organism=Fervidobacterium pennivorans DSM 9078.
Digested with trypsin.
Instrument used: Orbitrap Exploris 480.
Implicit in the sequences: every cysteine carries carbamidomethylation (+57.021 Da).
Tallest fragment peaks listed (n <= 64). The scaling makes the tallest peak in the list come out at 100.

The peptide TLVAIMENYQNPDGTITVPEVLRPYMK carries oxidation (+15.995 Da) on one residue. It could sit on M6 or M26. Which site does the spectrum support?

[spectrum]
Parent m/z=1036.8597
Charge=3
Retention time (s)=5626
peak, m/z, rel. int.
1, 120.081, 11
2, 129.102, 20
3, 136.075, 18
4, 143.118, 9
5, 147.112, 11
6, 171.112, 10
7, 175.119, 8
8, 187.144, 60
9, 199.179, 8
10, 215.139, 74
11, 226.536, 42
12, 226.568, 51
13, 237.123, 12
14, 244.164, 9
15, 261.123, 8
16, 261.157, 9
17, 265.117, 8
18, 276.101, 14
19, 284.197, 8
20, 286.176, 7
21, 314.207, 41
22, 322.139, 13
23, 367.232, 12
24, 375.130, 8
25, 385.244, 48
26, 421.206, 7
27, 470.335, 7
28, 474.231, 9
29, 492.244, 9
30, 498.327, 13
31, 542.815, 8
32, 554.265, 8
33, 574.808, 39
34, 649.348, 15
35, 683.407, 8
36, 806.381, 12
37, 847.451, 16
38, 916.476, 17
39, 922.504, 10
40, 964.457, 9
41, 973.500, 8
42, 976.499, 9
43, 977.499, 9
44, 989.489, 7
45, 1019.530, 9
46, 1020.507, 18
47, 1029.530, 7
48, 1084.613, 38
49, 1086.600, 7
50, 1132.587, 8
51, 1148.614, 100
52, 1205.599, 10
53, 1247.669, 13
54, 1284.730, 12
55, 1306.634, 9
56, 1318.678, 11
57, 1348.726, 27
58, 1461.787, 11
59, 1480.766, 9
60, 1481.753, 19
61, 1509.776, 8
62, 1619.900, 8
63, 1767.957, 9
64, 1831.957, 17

The signal assigned to y9++ at 574.808, y9 at 1148.614 and y11 at 1348.726 is compatible with M26 and not with M6. The modification resides on M26; written in full, TLVAIMENYQNPDGTITVPEVLRPYM(+15.99)K.

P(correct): 99%
Fragment ions: 129.10 is y1-H2O, 136.08 is immonium Y, 143.12 is int(VA-CO), 147.11 is y1, 171.11 is int(VA), 187.14 is a2, 215.14 is b2, 261.12 is int(PY), 284.20 is int(LVA), 314.21 is b3, 367.23 is b4-H2O, 375.13 is int(MEN), 385.24 is b4, 470.34 is a5, 498.33 is b5, 554.27 is y4, 574.81 is y9++, 916.48 is y16++, 922.50 is y7, 973.50 is y17++, 1084.61 is y9-CH4SO, 1148.61 is y9, 1247.67 is y10, 1284.73 is y11-CH4SO, 1348.73 is y11, 1461.79 is y12, 1481.75 is b26++, 1619.90 is y14, 1767.96 is y16-CH4SO, 1831.96 is y16